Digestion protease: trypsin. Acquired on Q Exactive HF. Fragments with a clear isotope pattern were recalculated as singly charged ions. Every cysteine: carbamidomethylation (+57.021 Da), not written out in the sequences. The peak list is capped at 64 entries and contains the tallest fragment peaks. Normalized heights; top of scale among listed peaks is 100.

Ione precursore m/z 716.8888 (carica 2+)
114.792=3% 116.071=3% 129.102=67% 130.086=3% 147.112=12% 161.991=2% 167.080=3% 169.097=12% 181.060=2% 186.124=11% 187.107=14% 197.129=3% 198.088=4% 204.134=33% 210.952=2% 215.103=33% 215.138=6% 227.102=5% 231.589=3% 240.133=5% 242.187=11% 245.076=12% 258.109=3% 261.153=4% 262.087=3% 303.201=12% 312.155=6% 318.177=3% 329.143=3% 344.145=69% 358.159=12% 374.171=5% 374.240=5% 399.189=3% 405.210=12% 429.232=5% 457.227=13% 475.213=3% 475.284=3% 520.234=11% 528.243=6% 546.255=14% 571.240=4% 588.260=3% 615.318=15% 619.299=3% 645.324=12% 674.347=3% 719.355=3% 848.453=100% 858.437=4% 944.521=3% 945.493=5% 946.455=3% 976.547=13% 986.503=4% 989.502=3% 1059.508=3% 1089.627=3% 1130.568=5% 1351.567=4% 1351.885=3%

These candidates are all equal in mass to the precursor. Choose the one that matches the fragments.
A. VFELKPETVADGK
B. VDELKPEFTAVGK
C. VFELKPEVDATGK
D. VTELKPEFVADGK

VDELKPEFTAVGK, listed as B. Matching b and y ions: 5 for A, 13 for B, 5 for C and 4 for D.

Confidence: 99%
Marked peaks: y8 at 848.453, b3 at 344.145, y1-18 at 129.102, b2 at 215.103, y2 at 204.134, b11^2 at 615.318, a2 at 187.107, internal-PEFTA at 546.255, y9 at 976.547, b4 at 457.227, internal-PEFTAV at 645.324, y3 at 303.201, y1 at 147.112, internal-DEL at 358.159, internal-DE at 245.076, internal-LK at 242.187, y2-18 at 186.124, b10 at 1130.568, y4 at 374.240, internal-PE at 227.102, internal-PEF at 374.171, a4 at 429.232, y1-17 at 130.086, y10 at 1089.627, y5 at 475.284